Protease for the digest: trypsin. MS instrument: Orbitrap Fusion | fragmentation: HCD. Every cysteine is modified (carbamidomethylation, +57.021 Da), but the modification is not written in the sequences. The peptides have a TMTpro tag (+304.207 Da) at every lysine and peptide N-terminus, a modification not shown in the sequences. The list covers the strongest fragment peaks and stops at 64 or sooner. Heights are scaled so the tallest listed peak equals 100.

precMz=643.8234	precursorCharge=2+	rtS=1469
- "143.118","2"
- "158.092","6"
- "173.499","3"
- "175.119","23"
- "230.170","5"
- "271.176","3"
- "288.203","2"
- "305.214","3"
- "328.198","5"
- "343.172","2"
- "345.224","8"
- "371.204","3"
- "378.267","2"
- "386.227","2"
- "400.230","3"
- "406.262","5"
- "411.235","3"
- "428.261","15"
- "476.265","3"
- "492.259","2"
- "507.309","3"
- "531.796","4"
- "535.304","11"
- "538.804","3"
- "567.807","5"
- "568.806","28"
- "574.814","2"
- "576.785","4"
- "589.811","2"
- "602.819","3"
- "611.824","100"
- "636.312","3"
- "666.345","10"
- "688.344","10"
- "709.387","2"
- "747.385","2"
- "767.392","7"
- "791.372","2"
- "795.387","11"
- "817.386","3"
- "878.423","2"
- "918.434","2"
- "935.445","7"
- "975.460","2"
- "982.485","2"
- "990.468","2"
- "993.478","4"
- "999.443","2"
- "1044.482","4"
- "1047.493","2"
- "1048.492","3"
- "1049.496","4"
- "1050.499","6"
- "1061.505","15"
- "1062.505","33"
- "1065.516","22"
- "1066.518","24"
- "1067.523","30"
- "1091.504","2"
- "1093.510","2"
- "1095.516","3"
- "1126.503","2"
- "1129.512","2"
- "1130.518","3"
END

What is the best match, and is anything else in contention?
TEMEM[Oxidation]GLR
Confidence: secure
Runners-up: -

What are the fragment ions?
- y1-17, 158.092
- y1, 175.119
- y2-17, 271.176
- y2, 288.203
- tag ion, 305.214
- y3-17, 328.198
- y3, 345.224
- a1, 378.267
- b1, 406.262
- y4-64, 428.261
- y4, 492.259
- a2, 507.309
- b2, 535.304
- precursor-64^2, 611.824
- b3, 666.345
- y6-64, 688.344
- a4, 767.392
- b4, 795.387
- y7-64, 817.386
- b5-64, 878.423
- b6-64, 935.445
- b6, 999.443

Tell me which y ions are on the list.
y1, y2, y3 and y4.

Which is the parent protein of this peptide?
Hexokinase-1 (Hk1, P05708), residues 493 to 500.